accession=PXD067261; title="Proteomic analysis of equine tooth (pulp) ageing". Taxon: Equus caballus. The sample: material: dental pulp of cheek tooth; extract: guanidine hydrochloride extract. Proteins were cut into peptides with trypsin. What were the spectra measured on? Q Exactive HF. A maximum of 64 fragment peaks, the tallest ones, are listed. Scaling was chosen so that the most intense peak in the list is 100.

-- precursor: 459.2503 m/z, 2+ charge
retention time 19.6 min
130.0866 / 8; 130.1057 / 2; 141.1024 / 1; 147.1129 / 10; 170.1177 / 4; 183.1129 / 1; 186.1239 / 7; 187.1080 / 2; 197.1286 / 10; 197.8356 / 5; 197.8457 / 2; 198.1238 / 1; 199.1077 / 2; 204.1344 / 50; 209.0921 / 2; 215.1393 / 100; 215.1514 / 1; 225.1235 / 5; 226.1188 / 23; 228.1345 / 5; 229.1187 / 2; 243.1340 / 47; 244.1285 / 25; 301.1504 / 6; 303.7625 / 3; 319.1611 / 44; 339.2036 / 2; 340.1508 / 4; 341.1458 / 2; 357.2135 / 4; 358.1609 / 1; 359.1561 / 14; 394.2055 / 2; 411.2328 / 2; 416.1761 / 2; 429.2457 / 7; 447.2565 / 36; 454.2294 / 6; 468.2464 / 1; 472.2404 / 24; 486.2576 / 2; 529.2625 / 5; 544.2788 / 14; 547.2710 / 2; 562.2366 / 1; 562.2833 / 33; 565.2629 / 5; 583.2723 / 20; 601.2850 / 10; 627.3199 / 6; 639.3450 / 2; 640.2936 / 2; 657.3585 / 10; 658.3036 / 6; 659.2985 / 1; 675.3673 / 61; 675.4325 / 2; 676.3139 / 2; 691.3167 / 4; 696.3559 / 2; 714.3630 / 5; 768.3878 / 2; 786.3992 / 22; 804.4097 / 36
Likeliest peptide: LEDKDGLK, probability 0.99
Modifications: none
Elemental formula: C39H68N10O15
Theoretical neutral mass: 916.4866 Da
Explained intensity: 54%
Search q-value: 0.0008
Measured neutral mass: 916.486 Da
Peak annotations:
147.1129 → y1
675.3673 → y6
804.4097 → y7
243.1340 → b2
358.1609 → b3
486.2576 → b4
601.2850 → b5
658.3036 → b6
130.0866 → y1-NH3
657.3585 → y6-H2O
786.3992 → y7-H2O
225.1235 → b2-H2O
340.1508 → b3-H2O
468.2464 → b4-H2O
583.2723 → b5-H2O
640.2936 → b6-H2O
215.1393 → a2
244.1285 → internal DK
301.1504 → internal KDG
359.1561 → internal DKD
416.1761 → internal DKDG